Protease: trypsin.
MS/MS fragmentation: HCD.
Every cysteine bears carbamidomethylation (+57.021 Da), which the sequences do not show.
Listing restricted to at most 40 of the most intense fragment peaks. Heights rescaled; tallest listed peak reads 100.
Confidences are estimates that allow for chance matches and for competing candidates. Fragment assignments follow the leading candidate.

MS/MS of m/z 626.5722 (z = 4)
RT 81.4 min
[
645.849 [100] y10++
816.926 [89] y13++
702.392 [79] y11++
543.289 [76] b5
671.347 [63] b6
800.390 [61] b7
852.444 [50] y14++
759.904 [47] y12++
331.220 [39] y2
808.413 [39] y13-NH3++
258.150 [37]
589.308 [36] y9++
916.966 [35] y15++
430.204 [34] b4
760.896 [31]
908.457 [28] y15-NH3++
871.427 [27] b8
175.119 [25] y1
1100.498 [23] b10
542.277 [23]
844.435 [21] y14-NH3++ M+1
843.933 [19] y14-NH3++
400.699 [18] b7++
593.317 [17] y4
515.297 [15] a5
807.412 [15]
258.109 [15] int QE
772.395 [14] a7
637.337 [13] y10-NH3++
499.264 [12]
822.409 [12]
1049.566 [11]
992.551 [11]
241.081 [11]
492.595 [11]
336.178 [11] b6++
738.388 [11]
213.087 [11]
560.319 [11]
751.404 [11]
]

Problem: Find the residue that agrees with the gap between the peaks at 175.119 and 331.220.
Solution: Observed difference: 156.101. Matching residue: arginine (R). Residue mass: 156.101.

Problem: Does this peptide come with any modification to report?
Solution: No, there is none to report.

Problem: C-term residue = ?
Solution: The residue is arginine (R).

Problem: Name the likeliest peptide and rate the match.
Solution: GRDTLQEANDILNNLKDFDRR [99%]